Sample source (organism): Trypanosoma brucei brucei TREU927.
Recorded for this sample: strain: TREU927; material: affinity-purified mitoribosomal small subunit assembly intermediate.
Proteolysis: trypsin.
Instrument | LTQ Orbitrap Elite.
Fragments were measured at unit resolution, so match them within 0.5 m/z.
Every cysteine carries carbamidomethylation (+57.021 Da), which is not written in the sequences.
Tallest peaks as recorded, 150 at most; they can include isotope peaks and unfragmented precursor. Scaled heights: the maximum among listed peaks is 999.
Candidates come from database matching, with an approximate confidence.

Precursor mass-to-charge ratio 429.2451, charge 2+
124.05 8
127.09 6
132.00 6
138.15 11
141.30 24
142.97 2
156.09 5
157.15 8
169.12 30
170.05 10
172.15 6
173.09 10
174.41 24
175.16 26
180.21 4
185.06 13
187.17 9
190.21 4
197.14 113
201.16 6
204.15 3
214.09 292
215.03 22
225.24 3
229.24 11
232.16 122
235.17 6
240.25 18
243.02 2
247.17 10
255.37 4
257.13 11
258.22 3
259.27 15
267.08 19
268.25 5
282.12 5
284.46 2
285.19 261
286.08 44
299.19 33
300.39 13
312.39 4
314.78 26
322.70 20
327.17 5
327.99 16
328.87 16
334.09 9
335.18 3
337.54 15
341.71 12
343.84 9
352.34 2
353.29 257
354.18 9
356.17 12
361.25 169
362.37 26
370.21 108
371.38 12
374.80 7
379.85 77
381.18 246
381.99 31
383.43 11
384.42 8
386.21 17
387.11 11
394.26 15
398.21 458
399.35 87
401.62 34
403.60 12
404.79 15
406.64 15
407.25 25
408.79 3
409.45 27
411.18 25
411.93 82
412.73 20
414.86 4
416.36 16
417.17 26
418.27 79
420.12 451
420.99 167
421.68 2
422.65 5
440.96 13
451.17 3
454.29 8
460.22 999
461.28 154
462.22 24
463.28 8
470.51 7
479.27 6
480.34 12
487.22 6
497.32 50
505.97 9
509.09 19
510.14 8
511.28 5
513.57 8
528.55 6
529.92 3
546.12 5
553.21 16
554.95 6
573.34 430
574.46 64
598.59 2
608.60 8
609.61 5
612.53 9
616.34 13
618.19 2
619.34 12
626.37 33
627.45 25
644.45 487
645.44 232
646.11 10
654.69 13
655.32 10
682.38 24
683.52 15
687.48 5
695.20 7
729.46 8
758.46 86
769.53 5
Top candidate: VNAIVEGR
How sure: 99%
Mods: none
Mass error: -1.2 ppm
Protein match: Uncharacterized protein (Tb04.1D20.370, Q57Y20)
Residues: 828-835
Species: Trypanosoma brucei
Ions assigned: 175.16 (y1) | 232.16 (y2) | 361.25 (y3) | 460.22 (y4) | 573.34 (y5) | 644.45 (y6) | 758.46 (y7) | 379.85 (y7^2) | 214.09 (b2) | 285.19 (b3) | 398.21 (b4) | 497.32 (b5) | 197.14 (b2-NH3) | 381.18 (b4-NH3) | 420.12 (p-H2O^2) | 362.37 (y3+i) | 381.99 (b4-NH3+i) | 399.35 (b4+i) | 461.28 (y4+i) | 574.46 (y5+i) | 645.44 (y6+i)